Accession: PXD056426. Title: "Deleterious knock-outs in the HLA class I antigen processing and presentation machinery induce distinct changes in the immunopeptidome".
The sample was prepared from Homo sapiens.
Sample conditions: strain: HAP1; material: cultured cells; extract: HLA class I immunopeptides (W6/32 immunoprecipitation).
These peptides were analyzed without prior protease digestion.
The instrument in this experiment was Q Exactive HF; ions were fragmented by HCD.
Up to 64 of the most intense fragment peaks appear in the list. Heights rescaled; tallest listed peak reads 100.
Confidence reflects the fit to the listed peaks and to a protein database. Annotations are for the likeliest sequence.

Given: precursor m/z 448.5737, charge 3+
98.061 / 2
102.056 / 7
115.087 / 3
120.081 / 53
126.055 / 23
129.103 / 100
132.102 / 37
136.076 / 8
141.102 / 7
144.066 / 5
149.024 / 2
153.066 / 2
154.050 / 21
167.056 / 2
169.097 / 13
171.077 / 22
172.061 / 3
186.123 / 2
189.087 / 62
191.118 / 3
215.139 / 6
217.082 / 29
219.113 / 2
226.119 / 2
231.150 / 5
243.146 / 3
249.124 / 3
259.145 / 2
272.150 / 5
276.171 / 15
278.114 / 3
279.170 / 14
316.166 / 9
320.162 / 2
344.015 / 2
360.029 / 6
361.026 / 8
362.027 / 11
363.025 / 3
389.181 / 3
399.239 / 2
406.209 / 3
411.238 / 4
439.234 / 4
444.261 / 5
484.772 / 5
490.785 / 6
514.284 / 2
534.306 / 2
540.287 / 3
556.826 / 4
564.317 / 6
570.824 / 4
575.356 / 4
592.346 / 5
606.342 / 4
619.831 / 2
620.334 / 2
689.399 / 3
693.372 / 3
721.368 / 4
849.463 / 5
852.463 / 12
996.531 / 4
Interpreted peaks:
132.102: y1
279.170: y2
575.356: y5
689.399: y6
852.463: y7
490.785: y8 2+
564.317: y9 2+
217.082: b2
619.831: y10-H2O 2+
189.087: a2
316.166: int(PAF)
406.209: int(KYN)
411.238: int(NKPA)
439.234: int(FKY)
444.261: int(KPAF)
534.306: int(KYNK)
102.056: immonium E
120.081: immonium F
136.076: immonium Y
620.334: y10-H2O 2+ M+1
What it could be: {"SEFKYNKPAFL": 0.99}
Mods: none; Theoretical neutral mass: 1342.6921 Da; Mass error: +5.3 ppm; Matched intensity: 45%; Backbone bonds with an ion: 7 of 10; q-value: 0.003; Protein: Ubiquitin-conjugating enzyme E2 T (UBE2T, Q9NPD8); Residues: 130-140; Taxon: Homo sapiens; Measured neutral mass: 1342.699 Da; Residues whose order the peaks leave open: S1-E2, K7-A9